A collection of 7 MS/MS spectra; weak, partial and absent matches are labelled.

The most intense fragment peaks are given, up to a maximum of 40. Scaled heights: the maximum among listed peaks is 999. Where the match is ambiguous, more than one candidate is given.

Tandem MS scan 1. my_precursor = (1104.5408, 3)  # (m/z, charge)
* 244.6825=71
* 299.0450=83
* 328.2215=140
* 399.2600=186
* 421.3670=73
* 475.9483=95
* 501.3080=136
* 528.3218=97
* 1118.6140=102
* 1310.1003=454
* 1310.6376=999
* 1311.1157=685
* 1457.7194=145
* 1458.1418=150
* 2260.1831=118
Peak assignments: 1310.1003 is y23++ | 328.2215 is b3 | 399.2600 is b4 | 528.3218 is b5-H2O
Top candidate: TILAFFPAAESPVC(cam)TAEMC(cam)VIRDSLDELR
Probability: 0.60
Other candidates: something unlisted 0.40

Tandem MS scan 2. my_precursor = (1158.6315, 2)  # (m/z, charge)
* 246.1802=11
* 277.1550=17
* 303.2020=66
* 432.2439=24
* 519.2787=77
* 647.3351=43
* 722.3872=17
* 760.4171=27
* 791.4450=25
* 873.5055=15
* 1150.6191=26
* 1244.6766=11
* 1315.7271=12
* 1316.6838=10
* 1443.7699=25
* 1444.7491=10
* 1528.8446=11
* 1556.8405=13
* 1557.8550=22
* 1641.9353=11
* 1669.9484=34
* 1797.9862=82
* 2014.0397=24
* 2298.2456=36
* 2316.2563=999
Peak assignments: 246.1802 is y2 | 303.2020 is y3 | 432.2439 is y4 | 519.2787 is y5 | 647.3351 is y6 | 760.4171 is y7 | 873.5055 is y8 | 277.1550 is b2 | 791.4450 is b7 | 1244.6766 is b11 | 1443.7699 is b13 | 722.3872 is b13++ | 1556.8405 is b14 | 1669.9484 is b15 | 1797.9862 is b16 | 2014.0397 is b18 | 1528.8446 is a14 | 1641.9353 is a15 | 2316.2563 is precursor | 1557.8550 is b14 isotope
Top candidate: YLVGTTRPEQVAQLLQSEGVK
Probability: 0.99

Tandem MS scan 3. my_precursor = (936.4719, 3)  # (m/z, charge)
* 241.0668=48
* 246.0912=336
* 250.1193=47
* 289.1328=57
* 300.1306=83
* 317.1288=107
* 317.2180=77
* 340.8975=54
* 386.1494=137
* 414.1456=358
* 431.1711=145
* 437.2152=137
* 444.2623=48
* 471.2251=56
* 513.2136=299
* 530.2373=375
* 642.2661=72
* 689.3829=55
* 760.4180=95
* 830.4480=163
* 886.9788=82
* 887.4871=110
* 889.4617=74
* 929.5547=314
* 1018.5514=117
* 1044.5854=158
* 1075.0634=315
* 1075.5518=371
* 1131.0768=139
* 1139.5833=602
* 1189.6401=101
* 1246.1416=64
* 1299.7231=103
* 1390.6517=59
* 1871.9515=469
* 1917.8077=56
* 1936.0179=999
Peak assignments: 317.2180 is y3 | 929.5547 is y8 | 1044.5854 is y9 | 1299.7231 is y12 | 830.4480 is y16++ | 886.9788 is y17++ | 1936.0179 is y18 | 1075.0634 is y20++ | 1139.5833 is y21++ | 1246.1416 is y23++ | 246.0912 is b3 | 317.1288 is b4 | 431.1711 is b5 | 530.2373 is b6 | 1131.0768 is y21-NH3++ | 414.1456 is b5-NH3 | 513.2136 is b6-NH3 | 289.1328 is a4 | 300.1306 is GGAN internal | 887.4871 is y17++ isotope
Top candidate: MGGANVENVYLSASDAAIDQARKELGK
Probability: 0.90

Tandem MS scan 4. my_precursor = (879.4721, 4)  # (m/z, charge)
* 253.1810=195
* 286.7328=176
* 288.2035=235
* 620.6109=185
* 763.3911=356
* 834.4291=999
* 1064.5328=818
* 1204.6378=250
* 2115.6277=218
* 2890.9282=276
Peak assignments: 288.2035 is y2 | 763.3911 is y6 | 834.4291 is y7 | 1064.5328 is y9
Top candidate: VADLAAKEIYEPLAVKEQIINAATEAAC(cam)MILR
Probability: 0.60
Other candidates: something unlisted 0.40

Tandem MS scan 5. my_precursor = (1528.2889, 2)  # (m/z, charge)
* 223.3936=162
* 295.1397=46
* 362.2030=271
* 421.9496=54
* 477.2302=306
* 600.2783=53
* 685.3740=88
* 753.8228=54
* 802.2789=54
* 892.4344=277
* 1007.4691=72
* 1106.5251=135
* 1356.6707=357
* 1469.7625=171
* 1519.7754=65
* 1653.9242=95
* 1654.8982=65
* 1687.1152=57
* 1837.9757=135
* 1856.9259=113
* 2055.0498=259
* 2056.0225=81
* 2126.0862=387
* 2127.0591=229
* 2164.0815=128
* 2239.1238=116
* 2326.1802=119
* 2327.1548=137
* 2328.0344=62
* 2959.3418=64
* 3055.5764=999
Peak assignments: 362.2030 is y4 | 477.2302 is y5 | 892.4344 is y10 | 1007.4691 is y11 | 1106.5251 is y12 | 1356.6707 is y14 | 1469.7625 is y15 | 2055.0498 is y21 | 2126.0862 is y22 | 2239.1238 is y23 | 2326.1802 is y24 | 600.2783 is b6-NH3 | 1519.7754 is precursor-NH3++ | 3055.5764 is precursor
Top candidate: GLGNQFLSIAAQSDALLHIVDASGSIDASGK
Probability: 0.90

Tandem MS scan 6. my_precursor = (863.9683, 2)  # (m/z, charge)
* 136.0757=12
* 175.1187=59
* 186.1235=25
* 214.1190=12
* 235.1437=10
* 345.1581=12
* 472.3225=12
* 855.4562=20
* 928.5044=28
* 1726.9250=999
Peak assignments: 175.1187 is y1 | 472.3225 is y4 | 928.5044 is y8 | 214.1190 is b2 | 345.1581 is b3 | 186.1235 is a2 | 855.4562 is precursor-NH3++ | 1726.9250 is precursor
Top candidate: NVMIANRPETEALLR
Probability: 0.90

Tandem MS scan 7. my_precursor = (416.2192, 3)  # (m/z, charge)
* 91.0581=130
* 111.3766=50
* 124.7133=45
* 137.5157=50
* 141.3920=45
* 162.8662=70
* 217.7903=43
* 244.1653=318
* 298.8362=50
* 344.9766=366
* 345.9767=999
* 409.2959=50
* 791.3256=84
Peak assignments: 244.1653 is y2
Top candidate: LDQFREDVPK
Probability: 0.60
Other candidates: something unlisted 0.40

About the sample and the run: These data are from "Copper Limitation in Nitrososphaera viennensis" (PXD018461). Material from Nitrososphaera viennensis EN76 was analysed. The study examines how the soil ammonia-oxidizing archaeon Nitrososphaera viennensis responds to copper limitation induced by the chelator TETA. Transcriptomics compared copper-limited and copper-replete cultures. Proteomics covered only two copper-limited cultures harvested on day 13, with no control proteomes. enzyme=trypsin. Source instrument: Q Exactive Plus. Fragment m/z values are singly charged equivalents where a charge could be assigned, and as recorded otherwise.